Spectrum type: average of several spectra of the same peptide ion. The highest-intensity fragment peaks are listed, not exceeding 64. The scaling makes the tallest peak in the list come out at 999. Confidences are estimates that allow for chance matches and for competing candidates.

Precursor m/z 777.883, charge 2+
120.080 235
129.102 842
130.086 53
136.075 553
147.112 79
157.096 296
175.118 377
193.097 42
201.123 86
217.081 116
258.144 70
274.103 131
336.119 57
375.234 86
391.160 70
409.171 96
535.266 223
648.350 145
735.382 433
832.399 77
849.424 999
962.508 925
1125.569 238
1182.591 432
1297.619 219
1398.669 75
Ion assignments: 129.102: a2, 136.075: immonium Y, 157.096: b2, 175.118: y1, 201.123: int. VT, 217.081: int. TD, 258.144: b3, 274.103: int. TDG, 336.119: int. DGY, 375.234: y3, 535.266: y4, 648.350: y5, 735.382: y6, 832.399: y7-NH3, 849.424: y7, 962.508: y8, 1125.569: y9, 1182.591: y10, 1297.619: y11, 1398.669: y12
Proposed peptide: GVTDGYLNSLC[+57.0215]TVR (very high, 99%)
PTMs: carbamidomethylation on C11 | Formula: C65H107N19O23S | Calculated monoisotopic mass: 1553.7508 Da | Matched intensity: 92% | Backbone bonds with an ion: 11 of 13 | From protein: Desmoplakin (DSP, P15924) | Organism: Homo sapiens

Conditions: The sample under study is from Homo sapiens. Peptides were fragmented with HCD.